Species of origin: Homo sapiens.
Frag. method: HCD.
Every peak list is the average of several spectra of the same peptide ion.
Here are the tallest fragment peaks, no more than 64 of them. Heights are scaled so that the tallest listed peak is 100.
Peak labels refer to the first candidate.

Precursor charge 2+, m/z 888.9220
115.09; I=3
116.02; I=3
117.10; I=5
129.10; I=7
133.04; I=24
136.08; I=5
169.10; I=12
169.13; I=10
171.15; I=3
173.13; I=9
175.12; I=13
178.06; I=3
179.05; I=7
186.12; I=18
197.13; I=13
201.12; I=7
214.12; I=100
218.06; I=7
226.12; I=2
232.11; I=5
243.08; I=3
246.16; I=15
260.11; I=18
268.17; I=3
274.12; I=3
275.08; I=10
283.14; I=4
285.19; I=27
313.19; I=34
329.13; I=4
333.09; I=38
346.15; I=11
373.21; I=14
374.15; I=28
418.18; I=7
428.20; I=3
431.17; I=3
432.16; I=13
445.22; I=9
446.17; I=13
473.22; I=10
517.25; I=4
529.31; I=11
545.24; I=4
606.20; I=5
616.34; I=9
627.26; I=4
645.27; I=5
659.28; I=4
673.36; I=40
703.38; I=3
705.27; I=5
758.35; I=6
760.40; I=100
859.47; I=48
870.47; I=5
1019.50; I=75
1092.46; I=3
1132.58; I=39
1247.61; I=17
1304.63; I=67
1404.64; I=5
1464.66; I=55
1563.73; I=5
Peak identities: [(373.21, "y4"), (529.31, "y5"), (616.34, "y6"), (673.36, "y7"), (760.40, "y8"), (859.47, "y9"), (1019.50, "y10"), (1132.58, "y11"), (1247.61, "y12"), (1304.63, "y13"), (1464.66, "y14"), (1563.73, "y15"), (214.12, "b3"), (313.19, "b4"), (473.22, "b5"), (645.27, "b7"), (758.35, "b8"), (1404.64, "b14"), (627.26, "b7-H2O"), (186.12, "a3"), (285.19, "a4"), (445.22, "a5"), (169.13, "internal PV-CO"), (173.13, "internal VT-CO"), (197.13, "internal PV"), (201.12, "internal VT"), (218.06, "internal C(cam)G"), (232.11, "internal VC(cam)-CO"), (260.11, "internal VC(cam)"), (274.12, "internal LC(cam)"), (333.09, "internal C(cam)GD"), (432.16, "internal VC(cam)GD"), (446.17, "internal C(cam)GDL"), (133.04, "imm. C(cam)")]
First choice: GGVVC(cam)GDLC(cam)VSGSRPVTG 99%
Modifications: carbamidomethylation on C5 and carbamidomethylation on C9; Intensity explained: 82%; Bond coverage: 12 of 17